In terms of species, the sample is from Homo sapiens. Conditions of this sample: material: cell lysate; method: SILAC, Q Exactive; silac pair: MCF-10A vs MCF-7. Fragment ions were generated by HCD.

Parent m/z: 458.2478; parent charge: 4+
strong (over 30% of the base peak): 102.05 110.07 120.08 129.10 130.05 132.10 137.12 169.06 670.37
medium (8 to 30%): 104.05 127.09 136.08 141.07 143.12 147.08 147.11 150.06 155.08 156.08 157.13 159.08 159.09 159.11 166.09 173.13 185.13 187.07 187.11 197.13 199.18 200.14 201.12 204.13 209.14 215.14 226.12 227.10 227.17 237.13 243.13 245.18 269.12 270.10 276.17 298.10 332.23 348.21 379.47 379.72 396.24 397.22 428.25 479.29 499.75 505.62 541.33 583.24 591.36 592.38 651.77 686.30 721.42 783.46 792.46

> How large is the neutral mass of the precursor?
The calculation (m/z − 1.00728) × 4 returns 1828.962 Da.

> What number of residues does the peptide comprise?
17 amino acid residues.

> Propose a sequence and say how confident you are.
{"EGEPGNKVNLAELFKGK": "almost certain"}

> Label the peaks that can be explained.
102.05 a1
120.08 imm F
129.10 y1-H2O
147.11 y1
159.08 a2
169.06 b2-H2O
187.07 b2
187.11 y2-NH3
204.13 y2
269.12 internal-PGN
298.10 b3-H2O
332.23 y3
379.47 y14^4+
379.72 y14^4+ isotope
397.22 internal-PGNK
479.29 y4
505.62 y14^3+
592.38 y5
721.42 y6
792.46 y7